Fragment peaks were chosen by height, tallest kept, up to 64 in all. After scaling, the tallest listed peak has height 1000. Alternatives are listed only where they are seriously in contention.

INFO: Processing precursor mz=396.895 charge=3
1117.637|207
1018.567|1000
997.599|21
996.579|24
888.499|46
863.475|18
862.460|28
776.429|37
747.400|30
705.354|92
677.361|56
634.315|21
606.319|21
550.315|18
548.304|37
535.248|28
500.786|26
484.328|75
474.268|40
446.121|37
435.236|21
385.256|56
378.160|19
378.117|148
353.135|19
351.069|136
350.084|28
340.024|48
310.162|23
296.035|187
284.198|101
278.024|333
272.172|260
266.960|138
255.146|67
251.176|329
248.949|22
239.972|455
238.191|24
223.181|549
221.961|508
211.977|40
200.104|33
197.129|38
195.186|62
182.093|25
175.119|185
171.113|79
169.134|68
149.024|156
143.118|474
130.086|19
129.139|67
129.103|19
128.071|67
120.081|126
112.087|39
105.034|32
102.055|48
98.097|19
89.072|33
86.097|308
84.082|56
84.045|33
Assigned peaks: 175.119 y1 +R | 272.172 y2 +P | 385.256 y3 +I | 484.328 y4 +V | 474.268 y8^2 | 1018.567 y9 +A | 1117.637 y10 +V | 171.113 b2 +AV | 705.354 b7 | 255.146 y2-NH3 | 500.786 y9-H2O^2 | 550.315 y10-H2O^2 | 143.118 a2 | 677.361 a7 | 84.045 immonium Q-NH3 | 86.097 immonium L/I | 112.087 immonium R-NH3
Candidate peptides:
#1 AVAQALEVIPR with a sodium ion in place of a proton (+21.982 Da) (unlocalised) 0.90
Protein: T-complex protein 1 subunit gamma (Cct3, P80318) | Location: 439-449

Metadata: Material from Mus musculus was analysed. Experimental condition: material: testis; genotype: wild type; extract: PDCD5 immunoprecipitate. Protease: trypsin. Data were collected on Q Exactive Plus. Charge deconvolution was applied to those fragments whose charge was readable.